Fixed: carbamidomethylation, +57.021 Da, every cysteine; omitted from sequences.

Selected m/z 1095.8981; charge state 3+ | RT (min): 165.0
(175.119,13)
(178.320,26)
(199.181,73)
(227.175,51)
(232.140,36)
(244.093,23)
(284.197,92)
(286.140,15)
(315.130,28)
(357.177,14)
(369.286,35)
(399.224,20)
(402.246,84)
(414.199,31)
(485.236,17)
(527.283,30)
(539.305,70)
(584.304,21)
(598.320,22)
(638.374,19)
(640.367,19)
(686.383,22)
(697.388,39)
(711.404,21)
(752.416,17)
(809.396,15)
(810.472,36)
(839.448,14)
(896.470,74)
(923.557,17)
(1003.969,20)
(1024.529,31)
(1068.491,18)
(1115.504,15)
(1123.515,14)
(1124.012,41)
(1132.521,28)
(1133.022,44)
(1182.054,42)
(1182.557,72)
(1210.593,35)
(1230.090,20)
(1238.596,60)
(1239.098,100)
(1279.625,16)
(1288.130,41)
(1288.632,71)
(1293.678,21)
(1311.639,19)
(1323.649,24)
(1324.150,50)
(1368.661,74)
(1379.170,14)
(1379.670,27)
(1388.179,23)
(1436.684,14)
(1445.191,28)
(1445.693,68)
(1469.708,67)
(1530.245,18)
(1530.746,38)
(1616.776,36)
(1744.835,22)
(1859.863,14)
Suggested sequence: LLGIDQAVLVQEFDQFTGTDAQGSNVHGLGR
Conf.: 0.90
Elemental formula: C143H225N41O48; Intensity explained: 87%; Neutral mass: 3284.672 Da
Peak assignments:
1239.098  y23++ isotope
284.197  b3
402.246  y4
896.470  y9
1368.661  y14
199.181  a2
1182.557  y22++ isotope
1288.632  y24++ isotope
539.305  y5
1445.693  y27++ isotope
1469.708  y15
1238.596  y23++
227.175  b2
1324.150  y25++ isotope
1133.022  y21++ isotope
1182.054  y22++
1288.130  y24++
1124.012  y21-NH3++
1530.746  y29++ isotope
810.472  b8
232.140  y2
1616.776  y16
1210.593  y12
414.199  int. GIDQ
1024.529  y10
1445.191  y27++
1132.521  y21++
315.130  int. DQA
1379.670  y26-NH3++ isotope
1323.649  y25++
244.093  int. DQ
1744.835  y17
711.404  b7
399.224  int. LGID
1230.090  y23-NH3++
1003.969  y19++
640.367  b6
1311.639  y13
638.374  y6
1530.245  y29++
1068.491  y20++
752.416  y7
923.557  b9
1279.625  y24-NH3++
286.140  int. GID
1436.684  y27-NH3++
1859.863  y18
357.177  int. IDQ
1379.170  y26-NH3++
1123.515  y21-H2O++
839.448  y8
175.119  y1

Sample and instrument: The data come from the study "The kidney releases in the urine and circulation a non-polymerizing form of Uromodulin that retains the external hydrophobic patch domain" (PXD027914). The sample: organism: Homo sapiens; method: Orbitrap Fusion Lumos, trypsin digest, EThcD. Digestion: trypsin. Fragmentation method: HCD.